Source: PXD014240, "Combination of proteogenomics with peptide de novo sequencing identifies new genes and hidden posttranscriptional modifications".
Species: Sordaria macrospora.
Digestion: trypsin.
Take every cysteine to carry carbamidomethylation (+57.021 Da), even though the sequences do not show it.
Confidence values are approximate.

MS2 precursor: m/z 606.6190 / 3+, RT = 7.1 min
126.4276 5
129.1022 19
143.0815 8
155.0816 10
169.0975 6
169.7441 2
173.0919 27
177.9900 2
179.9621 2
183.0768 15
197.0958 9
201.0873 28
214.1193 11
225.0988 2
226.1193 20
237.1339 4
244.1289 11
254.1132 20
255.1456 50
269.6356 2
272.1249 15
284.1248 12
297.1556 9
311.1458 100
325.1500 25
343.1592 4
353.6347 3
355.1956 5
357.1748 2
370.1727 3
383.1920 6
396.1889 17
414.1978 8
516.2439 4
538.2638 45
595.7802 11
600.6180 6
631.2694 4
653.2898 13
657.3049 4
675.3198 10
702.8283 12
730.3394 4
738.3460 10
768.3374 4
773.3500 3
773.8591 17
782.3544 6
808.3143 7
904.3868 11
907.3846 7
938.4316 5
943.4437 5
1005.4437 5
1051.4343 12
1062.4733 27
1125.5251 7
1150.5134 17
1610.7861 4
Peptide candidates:
- EAAAAVDKGTGGDHPADVH [99%]
Molecular formula: C75H116N24O29 | Precursor error: +0.6 ppm | Bond coverage: 13 of 18 | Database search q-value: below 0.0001 | Protein: Uncharacterized protein (SMACR_08053, A0A8S8ZTF9) | Organism: Sordaria macrospora | Precursor neutral mass: 1816.835 Da | Termini: one end was not made by the enzyme | Order not shown by the fragments: E1-A2, G11-D13, P15-A16, V18-H19
Matched peaks: int(AA) (143.08), int(PA) (169.10), a2 (173.09), b2-H2O (183.08), b2 (201.09), int(AAA) (214.12), y2-H2O (237.13), a3 (244.13), b3-H2O (254.11), y2 (255.15), y5++ (269.64), b3 (272.12), int(PAD) (284.12), b4-H2O (325.15), b4 (343.16), int(AAVD) (357.17), y3 (370.17), int(PADV) (383.19), b5-H2O (396.19), b5 (414.20), y16+++ (516.24), y5 (538.26), y12++ (595.78), parent-H2O+++ (600.62), y13++ (653.29), y6-H2O (657.30), y6 (675.32), y14++ (702.83), y15++ (738.35), b17-H2O++ (773.35), y16++ (773.86), b17++ (782.35), y9 (904.39), y10 (1005.44), y11 (1062.47), b13-H2O (1125.53)